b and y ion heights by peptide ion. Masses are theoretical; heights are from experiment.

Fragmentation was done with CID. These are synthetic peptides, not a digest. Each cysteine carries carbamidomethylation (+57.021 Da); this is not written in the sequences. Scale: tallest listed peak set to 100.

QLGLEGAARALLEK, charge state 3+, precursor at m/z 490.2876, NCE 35
147.11:1 y1
242.15:1 b2
251.67:1 y4²⁺
276.16:1 y2
287.18:1 y5²⁺
299.17:1 b3
365.23:1 y6²⁺
389.24:1 y3
400.75:1 y7²⁺
412.26:1 b4
436.27:1 y8²⁺
448.75:1 b9²⁺
464.78:19 y9²⁺
484.27:100 b10²⁺
502.32:1 y4
529.30:23 y10²⁺
540.81:1 b11²⁺
573.36:1 y5
585.85:1 y11²⁺
597.35:1 b12²⁺
598.32:1 b6
614.36:16 y12²⁺
661.88:1 b13²⁺
669.36:1 b7
670.90:1 y13²⁺
729.46:1 y6
800.50:1 y7
871.54:1 y8
896.49:1 b9
1057.60:1 y10
1080.62:1 b11

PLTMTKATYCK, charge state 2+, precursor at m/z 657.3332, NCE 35
211.14:8 b2
307.14:12 y2
312.19:17 b3
372.21:3 b7²⁺
385.70:1 y6²⁺
436.22:2 y7²⁺
443.23:5 b4
470.21:13 y3
501.74:4 y8²⁺
504.27:3 b9²⁺
544.28:9 b5
552.26:100 y9²⁺
571.25:17 y4
584.28:5 b10²⁺
608.81:32 y10²⁺
642.29:42 y5
672.37:10 b6
743.41:8 b7
770.39:24 y6
844.46:10 b8
871.43:44 y7
1002.47:34 y8
1007.52:12 b9
1103.52:77 y9
1167.55:24 b10
1216.61:3 y10

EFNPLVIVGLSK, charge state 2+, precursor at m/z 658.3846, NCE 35
234.14:4 y2
277.12:6 b2
308.71:1 y6²⁺
347.23:2 y3
358.24:1 y7²⁺
391.16:7 b3
404.25:21 y4
414.78:1 y8²⁺
463.31:18 y9²⁺
488.21:1 b4
503.32:38 y5
520.33:17 y10²⁺
593.86:1 y11²⁺
601.30:2 b5
616.40:100 y6
700.37:7 b6
715.47:25 y7
813.45:3 b7
828.56:4 y8
912.52:4 b8
925.61:54 y9
969.54:1 b9
1039.65:19 y10
1082.62:3 b10
1169.66:1 b11
1186.72:1 y11